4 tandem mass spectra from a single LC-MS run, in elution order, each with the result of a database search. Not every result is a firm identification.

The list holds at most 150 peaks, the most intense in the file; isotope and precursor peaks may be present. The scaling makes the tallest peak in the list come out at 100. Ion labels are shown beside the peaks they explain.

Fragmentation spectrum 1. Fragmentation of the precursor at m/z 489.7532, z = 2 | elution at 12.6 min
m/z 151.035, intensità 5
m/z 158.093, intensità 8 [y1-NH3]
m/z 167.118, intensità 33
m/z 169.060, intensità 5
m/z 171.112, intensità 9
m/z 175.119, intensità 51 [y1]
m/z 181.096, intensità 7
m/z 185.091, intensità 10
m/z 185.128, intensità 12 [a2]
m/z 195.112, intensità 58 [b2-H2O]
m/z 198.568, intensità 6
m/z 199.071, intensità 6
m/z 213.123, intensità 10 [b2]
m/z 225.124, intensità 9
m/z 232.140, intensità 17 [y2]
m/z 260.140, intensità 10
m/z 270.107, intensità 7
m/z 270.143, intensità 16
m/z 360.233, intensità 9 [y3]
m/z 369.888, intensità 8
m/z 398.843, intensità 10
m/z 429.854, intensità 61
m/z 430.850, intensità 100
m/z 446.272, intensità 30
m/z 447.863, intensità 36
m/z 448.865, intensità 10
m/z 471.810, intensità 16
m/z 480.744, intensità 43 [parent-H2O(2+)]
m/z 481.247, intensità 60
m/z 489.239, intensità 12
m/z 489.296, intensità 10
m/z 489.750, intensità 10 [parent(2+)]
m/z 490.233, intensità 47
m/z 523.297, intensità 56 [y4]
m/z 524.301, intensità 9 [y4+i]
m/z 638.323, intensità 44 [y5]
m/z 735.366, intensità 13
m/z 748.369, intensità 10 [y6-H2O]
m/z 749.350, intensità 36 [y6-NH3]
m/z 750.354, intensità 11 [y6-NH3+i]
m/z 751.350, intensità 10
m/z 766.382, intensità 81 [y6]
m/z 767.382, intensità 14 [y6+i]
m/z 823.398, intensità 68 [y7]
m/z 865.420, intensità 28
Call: (+42.01)-IGQDYKGR
Certainty: 99%
Theoretical neutral mass: 977.4930 Da
Intensity explained: 49%
Cleavages seen: 7 of 7
Taxon: Homo sapiens

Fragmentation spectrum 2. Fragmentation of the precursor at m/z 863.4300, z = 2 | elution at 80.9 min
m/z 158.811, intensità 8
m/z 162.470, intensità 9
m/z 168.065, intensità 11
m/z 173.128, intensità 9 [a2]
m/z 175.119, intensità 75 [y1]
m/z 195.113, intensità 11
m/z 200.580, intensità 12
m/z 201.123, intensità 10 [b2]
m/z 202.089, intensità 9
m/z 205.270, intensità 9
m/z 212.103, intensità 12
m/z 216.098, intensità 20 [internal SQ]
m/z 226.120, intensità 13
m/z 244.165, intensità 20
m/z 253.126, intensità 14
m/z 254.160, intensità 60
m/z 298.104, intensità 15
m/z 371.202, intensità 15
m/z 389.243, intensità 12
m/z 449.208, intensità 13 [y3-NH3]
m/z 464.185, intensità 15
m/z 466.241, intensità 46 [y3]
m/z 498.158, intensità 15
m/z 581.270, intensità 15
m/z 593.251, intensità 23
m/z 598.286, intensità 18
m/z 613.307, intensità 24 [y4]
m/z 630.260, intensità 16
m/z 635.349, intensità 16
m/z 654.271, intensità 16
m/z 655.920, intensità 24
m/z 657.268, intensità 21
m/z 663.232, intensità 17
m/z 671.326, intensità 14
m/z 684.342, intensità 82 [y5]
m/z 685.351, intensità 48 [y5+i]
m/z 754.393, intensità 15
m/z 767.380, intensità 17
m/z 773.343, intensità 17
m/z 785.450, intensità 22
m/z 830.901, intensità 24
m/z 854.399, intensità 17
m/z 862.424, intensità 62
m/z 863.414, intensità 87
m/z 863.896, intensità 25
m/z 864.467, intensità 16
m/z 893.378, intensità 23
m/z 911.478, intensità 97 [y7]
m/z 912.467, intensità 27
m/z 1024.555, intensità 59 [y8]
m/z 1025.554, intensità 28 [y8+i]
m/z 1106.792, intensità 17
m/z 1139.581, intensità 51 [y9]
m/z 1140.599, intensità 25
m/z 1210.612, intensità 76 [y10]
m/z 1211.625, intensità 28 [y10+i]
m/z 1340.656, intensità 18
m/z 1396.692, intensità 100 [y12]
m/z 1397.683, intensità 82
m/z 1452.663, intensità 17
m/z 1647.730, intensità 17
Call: ISQGEADINIAFYQR isolated at M+1
Certainty: 65%
Alternatives: ISQ(+0.98)GEADINIAFYQR 25%
The 1 Da shift has two readings: isotope or deamidation.
Taxon: Homo sapiens

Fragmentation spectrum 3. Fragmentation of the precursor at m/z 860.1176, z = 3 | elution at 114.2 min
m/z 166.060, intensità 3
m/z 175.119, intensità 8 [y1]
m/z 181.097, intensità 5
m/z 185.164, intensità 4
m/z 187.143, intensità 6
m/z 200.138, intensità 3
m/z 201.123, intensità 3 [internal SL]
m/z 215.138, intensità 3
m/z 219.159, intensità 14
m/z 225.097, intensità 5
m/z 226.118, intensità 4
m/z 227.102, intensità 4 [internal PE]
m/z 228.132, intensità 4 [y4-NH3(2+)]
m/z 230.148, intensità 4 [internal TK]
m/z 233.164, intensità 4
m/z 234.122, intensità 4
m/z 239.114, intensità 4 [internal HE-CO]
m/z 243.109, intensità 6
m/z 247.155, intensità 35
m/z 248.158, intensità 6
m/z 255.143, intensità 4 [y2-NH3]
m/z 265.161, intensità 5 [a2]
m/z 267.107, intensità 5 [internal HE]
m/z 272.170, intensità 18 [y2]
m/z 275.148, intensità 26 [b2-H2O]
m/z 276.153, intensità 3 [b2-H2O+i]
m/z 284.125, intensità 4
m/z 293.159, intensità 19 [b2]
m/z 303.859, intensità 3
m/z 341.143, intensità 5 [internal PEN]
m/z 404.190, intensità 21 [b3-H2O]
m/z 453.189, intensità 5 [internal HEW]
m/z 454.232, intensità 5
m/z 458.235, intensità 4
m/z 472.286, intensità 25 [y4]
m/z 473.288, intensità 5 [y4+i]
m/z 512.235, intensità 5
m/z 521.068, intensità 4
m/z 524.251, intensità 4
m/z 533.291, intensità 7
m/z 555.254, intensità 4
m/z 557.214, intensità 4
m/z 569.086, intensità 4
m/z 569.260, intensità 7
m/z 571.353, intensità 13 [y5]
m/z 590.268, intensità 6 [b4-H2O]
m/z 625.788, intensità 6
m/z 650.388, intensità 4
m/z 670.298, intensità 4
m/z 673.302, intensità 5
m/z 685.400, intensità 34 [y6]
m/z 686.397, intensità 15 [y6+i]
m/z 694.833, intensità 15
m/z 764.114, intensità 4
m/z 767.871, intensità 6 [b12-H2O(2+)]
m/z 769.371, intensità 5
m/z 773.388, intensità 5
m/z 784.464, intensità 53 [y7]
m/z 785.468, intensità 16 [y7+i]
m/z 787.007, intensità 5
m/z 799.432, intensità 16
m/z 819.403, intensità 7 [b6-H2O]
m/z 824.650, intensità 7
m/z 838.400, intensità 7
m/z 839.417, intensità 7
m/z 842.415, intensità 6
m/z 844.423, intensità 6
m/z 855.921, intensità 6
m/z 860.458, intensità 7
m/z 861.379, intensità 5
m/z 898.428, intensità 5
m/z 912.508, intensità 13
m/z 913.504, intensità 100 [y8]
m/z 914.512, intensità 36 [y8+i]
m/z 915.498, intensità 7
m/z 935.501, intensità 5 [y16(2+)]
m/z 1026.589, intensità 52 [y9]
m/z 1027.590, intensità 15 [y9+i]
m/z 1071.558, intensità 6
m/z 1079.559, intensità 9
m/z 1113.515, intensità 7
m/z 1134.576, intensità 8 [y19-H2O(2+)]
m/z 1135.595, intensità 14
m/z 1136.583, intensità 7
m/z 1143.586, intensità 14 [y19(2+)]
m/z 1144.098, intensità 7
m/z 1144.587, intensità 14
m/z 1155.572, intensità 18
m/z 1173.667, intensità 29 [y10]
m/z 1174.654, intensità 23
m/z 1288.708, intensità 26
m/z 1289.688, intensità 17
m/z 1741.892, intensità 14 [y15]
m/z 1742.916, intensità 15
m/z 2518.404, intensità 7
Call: (+42.01)-LHEWTKPENLDFIEVNVSLPR
Certainty: 99%
Theoretical neutral mass: 2577.3227 Da
Intensity explained: 55%
Cleavages seen: 12 of 20
Taxon: Homo sapiens

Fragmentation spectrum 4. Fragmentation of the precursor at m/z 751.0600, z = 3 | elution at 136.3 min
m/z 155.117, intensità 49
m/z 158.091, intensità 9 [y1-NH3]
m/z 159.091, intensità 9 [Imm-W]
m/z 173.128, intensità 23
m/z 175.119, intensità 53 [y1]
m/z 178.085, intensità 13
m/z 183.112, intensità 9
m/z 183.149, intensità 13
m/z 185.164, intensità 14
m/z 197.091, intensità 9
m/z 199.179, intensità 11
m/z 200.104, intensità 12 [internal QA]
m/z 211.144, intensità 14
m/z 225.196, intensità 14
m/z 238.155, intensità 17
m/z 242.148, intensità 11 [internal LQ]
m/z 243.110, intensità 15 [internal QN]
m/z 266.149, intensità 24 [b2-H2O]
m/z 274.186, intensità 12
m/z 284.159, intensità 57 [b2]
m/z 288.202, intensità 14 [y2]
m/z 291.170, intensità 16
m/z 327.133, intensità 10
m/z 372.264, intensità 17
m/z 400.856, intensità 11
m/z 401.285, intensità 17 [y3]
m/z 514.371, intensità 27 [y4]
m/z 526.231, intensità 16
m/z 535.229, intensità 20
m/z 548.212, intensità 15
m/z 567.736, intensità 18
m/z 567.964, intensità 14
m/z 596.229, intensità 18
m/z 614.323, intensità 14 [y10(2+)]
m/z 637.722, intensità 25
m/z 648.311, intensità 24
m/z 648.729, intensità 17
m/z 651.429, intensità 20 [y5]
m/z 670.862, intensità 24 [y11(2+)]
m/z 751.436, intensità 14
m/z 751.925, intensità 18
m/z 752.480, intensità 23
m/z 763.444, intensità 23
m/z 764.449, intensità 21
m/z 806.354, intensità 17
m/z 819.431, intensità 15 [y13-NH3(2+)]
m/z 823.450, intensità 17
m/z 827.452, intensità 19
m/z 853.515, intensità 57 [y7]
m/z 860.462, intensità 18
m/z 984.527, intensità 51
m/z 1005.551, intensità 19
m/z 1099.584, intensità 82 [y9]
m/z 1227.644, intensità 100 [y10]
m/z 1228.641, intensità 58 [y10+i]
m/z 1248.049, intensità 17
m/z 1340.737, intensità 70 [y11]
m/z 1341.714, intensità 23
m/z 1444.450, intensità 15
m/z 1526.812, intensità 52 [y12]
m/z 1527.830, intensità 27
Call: (+42.01)-LQAQNQWLQDMTTHLILR
Certainty: 99%
Theoretical neutral mass: 2250.1579 Da
Intensity explained: 50%
Cleavages seen: 11 of 17
Taxon: Homo sapiens

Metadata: Taxonomy: Homo sapiens. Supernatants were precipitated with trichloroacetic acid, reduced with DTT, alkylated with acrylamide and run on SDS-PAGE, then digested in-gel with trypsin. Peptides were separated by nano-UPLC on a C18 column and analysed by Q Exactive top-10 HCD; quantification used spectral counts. Sample details: material: monocyte culture supernatant (secretome); method: SDS-PAGE in-gel digest, nanoLC-MS/MS Q Exactive HCD, label-free. Protease: trypsin. Tandem mass spectra were obtained by HCD.